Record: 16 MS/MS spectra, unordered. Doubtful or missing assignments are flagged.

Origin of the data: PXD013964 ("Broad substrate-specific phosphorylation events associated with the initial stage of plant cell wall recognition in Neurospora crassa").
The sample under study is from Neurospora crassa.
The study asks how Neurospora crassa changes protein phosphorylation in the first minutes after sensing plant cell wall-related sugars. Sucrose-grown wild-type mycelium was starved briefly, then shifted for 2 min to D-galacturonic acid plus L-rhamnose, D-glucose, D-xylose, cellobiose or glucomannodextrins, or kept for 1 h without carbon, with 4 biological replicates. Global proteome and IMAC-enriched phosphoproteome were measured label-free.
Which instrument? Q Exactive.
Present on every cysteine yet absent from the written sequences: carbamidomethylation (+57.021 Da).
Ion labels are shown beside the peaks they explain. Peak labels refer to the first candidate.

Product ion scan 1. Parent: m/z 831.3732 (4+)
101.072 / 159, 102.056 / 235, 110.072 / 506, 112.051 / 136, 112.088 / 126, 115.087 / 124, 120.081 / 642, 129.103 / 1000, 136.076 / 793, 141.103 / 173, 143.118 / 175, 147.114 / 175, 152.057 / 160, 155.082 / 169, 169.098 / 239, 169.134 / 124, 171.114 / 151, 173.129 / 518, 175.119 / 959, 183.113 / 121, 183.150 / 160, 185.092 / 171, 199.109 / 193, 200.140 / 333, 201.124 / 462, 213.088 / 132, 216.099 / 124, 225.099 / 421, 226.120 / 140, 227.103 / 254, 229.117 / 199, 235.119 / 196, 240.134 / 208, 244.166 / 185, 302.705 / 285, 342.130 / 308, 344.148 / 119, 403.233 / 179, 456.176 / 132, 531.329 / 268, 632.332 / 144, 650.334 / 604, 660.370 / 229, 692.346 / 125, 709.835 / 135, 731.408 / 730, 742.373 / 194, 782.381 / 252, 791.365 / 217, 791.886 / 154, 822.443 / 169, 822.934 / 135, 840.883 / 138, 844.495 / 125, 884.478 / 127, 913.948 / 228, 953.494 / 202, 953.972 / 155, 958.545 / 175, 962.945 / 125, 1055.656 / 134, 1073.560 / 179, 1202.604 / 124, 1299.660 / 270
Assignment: unknown

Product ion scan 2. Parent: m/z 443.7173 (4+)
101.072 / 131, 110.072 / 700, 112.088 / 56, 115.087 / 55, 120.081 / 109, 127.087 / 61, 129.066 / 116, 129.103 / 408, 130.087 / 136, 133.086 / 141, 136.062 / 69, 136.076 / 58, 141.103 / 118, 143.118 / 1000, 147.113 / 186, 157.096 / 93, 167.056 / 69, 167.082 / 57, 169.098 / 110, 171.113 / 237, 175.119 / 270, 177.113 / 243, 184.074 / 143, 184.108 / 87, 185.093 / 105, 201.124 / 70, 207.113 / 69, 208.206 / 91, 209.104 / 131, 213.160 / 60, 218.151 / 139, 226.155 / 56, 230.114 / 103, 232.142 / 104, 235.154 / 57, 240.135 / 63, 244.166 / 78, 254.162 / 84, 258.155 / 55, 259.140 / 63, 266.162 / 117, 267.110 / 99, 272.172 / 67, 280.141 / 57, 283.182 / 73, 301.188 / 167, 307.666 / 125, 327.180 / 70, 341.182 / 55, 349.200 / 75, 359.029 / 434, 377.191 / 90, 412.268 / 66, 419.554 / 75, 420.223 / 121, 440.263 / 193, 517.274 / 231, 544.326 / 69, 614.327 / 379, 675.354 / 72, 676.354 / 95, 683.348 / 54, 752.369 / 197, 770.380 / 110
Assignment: no reliable match

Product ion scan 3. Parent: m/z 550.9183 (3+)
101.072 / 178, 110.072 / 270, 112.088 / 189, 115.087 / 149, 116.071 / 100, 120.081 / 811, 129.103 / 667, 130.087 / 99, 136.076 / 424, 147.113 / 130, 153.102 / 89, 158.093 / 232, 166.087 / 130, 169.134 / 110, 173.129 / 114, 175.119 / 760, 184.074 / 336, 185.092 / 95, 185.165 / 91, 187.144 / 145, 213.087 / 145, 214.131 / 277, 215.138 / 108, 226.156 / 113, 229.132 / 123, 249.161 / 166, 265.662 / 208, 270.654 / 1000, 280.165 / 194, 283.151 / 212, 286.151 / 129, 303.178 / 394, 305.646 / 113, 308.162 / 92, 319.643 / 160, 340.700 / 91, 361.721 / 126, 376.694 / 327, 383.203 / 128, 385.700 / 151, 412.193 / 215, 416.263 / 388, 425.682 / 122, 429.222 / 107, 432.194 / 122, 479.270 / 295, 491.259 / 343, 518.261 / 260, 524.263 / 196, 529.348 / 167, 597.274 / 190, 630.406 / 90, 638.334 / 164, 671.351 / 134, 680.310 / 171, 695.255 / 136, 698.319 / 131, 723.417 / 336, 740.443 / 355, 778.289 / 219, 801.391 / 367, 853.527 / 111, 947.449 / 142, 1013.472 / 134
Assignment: no confident match

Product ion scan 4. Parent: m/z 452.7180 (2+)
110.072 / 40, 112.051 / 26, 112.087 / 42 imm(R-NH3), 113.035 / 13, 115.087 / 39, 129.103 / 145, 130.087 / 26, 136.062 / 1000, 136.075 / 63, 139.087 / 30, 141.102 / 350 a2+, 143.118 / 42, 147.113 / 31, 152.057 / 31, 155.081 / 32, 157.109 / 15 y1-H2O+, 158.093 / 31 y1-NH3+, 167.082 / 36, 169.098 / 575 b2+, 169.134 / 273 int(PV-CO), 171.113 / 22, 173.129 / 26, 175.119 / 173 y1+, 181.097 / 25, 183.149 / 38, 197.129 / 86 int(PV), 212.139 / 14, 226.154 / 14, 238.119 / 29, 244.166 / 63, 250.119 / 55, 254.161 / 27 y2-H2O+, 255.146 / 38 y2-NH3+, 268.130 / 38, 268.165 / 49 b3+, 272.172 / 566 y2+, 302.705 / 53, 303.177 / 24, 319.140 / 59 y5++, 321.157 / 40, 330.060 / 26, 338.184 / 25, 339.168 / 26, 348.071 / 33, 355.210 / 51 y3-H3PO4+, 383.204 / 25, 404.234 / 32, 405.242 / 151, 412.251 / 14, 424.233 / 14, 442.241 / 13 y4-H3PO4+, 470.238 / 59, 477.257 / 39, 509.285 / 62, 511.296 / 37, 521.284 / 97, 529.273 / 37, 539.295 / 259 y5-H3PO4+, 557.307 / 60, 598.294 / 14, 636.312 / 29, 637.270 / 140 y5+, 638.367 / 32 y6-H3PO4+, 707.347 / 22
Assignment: APVPST[Phospho]PR [very likely]

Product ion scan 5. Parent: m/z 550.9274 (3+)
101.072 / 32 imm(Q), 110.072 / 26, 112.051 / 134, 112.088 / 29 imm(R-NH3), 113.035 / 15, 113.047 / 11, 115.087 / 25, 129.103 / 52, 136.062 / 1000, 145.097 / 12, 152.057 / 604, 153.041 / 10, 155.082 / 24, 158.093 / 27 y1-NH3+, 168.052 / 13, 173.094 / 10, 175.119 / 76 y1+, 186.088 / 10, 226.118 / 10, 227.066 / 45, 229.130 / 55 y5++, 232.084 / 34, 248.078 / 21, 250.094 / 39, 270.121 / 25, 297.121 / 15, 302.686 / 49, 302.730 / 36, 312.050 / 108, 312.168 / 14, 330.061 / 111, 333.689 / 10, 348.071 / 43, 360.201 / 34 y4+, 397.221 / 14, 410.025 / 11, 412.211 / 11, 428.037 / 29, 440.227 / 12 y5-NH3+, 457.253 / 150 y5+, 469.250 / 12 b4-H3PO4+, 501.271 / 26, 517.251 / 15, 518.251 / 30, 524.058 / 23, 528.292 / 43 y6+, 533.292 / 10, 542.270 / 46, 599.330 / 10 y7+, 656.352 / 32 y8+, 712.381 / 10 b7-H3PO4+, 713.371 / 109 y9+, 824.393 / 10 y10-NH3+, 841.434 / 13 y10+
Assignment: RKS[Phospho]DATAQGGAAPGAGR [likely] / RKSDAT[Phospho]AQGGAAPGAGR [long shot]
These differ only in where the modification sits.

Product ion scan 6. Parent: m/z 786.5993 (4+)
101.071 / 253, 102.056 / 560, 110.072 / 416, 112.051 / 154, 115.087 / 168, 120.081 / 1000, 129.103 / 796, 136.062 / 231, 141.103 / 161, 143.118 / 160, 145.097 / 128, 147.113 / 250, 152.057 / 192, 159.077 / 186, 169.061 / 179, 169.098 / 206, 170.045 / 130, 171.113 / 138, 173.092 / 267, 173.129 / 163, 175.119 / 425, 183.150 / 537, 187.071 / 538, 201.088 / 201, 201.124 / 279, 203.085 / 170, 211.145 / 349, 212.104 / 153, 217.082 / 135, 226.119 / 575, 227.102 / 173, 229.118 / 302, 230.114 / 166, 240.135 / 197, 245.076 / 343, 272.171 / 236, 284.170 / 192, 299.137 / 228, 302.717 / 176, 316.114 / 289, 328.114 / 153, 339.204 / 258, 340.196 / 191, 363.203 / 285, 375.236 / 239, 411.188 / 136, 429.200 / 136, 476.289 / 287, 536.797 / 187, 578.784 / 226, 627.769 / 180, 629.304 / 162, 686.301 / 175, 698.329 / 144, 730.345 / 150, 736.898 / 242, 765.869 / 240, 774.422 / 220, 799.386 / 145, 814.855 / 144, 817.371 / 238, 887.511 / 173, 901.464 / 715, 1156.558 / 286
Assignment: not identified

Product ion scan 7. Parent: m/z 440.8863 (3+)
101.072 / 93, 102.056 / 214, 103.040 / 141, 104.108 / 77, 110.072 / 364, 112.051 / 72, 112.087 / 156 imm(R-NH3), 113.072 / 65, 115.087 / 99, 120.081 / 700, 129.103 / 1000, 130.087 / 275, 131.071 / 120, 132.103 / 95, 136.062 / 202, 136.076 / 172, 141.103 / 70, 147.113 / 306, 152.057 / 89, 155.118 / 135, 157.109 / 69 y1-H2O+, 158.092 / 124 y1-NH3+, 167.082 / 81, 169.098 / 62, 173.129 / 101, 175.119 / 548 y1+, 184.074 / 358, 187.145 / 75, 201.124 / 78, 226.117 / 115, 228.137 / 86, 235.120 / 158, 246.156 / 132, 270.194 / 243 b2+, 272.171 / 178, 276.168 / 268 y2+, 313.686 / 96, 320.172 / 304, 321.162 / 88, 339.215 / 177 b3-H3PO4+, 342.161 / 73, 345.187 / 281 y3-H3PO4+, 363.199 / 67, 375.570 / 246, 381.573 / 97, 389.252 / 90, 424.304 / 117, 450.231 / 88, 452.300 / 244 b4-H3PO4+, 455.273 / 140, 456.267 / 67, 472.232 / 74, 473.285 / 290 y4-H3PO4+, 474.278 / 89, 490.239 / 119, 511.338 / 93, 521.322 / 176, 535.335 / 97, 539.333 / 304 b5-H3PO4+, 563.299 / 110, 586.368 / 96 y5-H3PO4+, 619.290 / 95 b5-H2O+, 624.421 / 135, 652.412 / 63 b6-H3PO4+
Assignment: RLS[Phospho]ISIKS[Phospho]TR [very likely] / RLSIS[Phospho]IKS[Phospho]TR [long shot]
These differ only in where the modification sits.

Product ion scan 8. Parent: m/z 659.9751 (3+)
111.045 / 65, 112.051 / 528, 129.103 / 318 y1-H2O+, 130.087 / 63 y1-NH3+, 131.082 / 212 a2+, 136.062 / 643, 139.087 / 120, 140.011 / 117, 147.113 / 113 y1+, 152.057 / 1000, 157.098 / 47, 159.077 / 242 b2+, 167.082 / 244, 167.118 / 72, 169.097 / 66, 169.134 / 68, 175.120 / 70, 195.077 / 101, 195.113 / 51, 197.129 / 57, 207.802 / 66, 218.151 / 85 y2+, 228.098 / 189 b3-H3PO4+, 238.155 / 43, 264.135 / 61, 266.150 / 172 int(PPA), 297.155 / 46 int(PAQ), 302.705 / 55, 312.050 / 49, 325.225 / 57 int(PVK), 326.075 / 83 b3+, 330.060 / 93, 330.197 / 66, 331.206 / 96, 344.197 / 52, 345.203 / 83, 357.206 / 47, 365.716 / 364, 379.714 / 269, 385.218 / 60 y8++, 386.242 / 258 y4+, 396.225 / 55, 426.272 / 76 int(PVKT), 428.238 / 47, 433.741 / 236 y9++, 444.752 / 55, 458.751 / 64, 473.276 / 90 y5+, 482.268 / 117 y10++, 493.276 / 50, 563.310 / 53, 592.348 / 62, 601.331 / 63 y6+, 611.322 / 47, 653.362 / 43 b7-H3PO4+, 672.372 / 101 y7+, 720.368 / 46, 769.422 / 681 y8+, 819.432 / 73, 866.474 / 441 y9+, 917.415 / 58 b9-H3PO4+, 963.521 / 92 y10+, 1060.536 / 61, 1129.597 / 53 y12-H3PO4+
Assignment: SAS[Phospho]PVKTPS[Phospho]PPPAQSPAAK [likely] / SAS[Phospho]PVKT[Phospho]PSPPPAQSPAAK [long shot] / SASPVKT[Phospho]PS[Phospho]PPPAQSPAAK [long shot]
These differ only in where the modification sits.

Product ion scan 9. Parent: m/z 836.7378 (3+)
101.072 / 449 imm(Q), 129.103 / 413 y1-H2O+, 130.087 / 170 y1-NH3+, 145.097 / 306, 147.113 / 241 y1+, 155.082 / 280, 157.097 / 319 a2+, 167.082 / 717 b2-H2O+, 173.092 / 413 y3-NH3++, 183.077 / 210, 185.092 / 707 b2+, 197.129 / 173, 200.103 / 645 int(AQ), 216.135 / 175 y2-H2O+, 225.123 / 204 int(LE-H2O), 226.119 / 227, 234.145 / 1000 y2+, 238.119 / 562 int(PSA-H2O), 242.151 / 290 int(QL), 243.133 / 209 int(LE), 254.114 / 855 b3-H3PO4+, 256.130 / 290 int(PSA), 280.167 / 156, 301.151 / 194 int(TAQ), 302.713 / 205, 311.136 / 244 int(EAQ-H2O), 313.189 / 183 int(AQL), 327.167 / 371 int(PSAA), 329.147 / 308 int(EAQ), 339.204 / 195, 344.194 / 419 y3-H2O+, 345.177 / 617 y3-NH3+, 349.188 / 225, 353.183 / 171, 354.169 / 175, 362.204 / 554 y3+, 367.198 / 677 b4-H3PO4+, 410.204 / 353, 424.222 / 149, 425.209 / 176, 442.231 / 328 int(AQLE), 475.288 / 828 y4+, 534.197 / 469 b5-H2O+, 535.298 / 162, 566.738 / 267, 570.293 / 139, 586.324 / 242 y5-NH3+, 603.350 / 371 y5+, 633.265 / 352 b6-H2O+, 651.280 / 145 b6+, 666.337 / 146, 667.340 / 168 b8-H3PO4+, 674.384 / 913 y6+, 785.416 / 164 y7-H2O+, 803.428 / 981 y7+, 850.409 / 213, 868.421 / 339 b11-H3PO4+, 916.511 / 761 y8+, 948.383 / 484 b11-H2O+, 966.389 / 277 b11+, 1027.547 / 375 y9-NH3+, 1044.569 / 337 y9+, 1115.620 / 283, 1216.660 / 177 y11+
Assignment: SPS[Phospho]ISVGGGGSPSAATAQLEAQLQSK [very likely] / S[Phospho]PSISVGGGGSPSAATAQLEAQLQSK [long shot]
These differ only in where the modification sits.

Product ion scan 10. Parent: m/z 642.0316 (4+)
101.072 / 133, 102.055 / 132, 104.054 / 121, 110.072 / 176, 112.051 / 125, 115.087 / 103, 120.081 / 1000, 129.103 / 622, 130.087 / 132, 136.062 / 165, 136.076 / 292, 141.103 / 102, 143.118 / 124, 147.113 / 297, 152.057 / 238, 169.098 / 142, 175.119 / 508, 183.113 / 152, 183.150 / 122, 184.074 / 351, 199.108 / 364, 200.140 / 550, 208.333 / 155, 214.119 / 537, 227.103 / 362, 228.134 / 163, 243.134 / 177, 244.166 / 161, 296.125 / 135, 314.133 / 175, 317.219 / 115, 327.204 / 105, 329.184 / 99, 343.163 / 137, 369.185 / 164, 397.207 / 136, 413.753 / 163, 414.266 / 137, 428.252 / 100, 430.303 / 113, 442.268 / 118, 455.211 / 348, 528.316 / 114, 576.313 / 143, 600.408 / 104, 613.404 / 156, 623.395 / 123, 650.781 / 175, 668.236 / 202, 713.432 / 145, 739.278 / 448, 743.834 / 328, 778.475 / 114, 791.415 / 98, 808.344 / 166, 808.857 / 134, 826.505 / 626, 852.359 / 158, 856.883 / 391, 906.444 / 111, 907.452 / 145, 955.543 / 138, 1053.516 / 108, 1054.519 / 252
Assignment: unknown

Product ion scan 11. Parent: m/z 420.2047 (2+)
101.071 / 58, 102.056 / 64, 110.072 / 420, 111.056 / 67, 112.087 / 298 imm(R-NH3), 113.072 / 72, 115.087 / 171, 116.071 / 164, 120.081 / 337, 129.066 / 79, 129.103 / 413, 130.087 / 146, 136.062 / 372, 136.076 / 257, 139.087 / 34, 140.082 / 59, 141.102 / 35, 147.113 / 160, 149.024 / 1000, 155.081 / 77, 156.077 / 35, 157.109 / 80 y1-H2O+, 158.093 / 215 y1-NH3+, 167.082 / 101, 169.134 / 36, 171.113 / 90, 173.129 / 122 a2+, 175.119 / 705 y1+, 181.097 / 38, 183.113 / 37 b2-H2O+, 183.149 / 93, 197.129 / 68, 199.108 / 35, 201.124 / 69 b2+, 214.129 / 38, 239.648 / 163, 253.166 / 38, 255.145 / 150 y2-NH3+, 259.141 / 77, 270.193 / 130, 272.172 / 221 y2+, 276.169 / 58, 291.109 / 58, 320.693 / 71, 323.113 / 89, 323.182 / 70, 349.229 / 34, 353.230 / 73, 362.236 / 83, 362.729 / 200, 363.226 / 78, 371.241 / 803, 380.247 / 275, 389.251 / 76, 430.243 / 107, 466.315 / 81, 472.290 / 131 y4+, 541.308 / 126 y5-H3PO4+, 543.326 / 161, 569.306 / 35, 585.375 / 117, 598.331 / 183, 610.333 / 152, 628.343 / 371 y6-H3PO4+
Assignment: ISS[Phospho]SLPR [very likely] / IS[Phospho]SSLPR [long shot]
These differ only in where the modification sits.

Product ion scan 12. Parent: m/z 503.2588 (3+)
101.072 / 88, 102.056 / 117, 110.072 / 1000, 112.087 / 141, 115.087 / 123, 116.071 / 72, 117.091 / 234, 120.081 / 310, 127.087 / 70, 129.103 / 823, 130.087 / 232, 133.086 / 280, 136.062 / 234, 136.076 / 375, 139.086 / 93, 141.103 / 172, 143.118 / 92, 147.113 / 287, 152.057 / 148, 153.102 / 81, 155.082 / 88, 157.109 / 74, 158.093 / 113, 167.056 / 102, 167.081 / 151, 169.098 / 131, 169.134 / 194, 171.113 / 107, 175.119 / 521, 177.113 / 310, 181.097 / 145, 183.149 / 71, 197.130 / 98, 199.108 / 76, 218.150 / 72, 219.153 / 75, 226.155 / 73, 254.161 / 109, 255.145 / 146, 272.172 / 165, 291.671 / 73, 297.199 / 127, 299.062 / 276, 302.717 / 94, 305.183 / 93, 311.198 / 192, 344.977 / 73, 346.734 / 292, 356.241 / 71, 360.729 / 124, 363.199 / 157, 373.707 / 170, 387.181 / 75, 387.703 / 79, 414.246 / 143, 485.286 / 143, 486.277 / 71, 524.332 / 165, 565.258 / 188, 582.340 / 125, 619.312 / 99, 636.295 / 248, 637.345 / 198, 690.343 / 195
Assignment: no confident match

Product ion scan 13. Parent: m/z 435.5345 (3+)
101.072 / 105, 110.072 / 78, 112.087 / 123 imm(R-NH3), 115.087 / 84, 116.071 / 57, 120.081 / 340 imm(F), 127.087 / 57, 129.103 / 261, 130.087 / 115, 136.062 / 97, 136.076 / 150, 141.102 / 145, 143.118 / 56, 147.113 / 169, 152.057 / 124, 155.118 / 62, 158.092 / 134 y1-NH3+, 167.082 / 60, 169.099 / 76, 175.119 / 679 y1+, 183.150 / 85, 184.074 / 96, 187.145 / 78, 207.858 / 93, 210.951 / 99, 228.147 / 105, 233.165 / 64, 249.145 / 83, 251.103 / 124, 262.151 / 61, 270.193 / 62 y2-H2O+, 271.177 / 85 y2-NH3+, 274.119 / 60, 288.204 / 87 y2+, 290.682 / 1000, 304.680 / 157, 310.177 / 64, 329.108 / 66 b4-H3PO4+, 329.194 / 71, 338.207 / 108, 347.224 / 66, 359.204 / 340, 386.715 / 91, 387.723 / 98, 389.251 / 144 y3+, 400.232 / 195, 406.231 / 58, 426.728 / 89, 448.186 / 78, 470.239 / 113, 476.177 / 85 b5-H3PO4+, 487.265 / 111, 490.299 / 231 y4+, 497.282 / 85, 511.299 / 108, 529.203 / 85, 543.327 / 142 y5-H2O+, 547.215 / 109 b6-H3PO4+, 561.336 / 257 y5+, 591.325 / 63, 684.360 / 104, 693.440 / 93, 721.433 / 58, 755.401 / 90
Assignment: SDS[Phospho]GFAVATTLR [toss-up] / S[Phospho]DSGFAVATTLR [toss-up]
These differ only in where the modification sits.

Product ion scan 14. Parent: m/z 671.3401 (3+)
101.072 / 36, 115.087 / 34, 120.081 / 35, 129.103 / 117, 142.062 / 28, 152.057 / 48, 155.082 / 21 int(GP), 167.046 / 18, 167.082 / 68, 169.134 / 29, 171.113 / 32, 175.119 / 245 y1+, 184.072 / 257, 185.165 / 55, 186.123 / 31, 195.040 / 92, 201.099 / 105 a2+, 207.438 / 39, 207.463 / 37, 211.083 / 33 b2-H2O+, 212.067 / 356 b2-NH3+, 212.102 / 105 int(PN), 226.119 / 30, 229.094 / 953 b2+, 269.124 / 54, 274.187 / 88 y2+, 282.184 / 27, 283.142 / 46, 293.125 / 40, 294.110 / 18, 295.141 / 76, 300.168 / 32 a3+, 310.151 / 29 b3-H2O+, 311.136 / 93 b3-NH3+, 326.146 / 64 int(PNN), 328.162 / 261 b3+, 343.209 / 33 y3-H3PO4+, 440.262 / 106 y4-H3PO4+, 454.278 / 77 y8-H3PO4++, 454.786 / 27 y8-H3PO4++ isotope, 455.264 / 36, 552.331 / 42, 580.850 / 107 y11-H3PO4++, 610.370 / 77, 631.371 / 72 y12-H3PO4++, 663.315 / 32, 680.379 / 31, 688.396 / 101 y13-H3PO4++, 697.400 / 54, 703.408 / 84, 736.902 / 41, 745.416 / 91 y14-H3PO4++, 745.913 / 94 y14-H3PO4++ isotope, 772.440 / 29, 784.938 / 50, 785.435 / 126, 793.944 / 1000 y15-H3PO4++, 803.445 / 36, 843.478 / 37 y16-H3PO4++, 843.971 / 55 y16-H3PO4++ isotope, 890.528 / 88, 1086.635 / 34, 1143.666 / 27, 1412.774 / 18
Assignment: NNVPNNTGPVPTRLPS[Phospho]VR [very likely]

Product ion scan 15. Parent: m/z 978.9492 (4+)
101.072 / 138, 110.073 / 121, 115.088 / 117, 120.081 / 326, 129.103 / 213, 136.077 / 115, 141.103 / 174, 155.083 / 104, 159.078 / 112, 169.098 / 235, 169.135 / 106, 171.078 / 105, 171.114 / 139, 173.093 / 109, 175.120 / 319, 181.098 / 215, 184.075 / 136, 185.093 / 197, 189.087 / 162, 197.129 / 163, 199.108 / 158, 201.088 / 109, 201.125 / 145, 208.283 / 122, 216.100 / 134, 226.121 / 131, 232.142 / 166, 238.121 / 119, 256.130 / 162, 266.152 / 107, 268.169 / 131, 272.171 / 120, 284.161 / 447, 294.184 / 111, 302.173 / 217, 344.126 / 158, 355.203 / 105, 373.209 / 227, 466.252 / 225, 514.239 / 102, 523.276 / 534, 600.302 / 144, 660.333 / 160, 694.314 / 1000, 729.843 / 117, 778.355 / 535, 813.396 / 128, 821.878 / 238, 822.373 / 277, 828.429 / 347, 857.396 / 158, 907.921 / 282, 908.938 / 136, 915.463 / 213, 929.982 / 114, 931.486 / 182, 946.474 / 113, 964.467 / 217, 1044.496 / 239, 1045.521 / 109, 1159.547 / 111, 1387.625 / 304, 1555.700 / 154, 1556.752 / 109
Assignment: unassigned

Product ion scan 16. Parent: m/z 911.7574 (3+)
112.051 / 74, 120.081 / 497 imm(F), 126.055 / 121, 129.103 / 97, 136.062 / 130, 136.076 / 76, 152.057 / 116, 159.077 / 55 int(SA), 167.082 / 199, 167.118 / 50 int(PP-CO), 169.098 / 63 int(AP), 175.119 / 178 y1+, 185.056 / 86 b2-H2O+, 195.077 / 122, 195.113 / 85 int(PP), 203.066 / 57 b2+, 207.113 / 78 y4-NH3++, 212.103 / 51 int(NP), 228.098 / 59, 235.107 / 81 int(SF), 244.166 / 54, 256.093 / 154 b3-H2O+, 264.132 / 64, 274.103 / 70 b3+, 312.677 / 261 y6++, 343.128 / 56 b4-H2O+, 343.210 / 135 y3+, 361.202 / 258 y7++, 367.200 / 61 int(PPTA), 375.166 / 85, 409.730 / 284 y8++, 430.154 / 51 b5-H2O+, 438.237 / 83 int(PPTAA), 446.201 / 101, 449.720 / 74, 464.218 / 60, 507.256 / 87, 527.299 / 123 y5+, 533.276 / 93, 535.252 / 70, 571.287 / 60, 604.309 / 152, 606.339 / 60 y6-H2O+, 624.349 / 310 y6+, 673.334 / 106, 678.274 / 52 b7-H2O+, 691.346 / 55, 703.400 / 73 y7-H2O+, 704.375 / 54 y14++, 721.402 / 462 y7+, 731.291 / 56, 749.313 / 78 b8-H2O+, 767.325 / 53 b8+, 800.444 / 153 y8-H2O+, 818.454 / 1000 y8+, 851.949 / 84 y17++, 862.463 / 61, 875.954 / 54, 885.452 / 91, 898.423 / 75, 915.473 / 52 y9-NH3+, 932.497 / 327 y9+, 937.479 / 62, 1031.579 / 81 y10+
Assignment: DSASSFTAPS[Phospho]PPTAASFVNPPPPSPAR [likely] / DSASSFTAPSPPTAAS[Phospho]FVNPPPPSPAR [long shot]
These differ only in where the modification sits.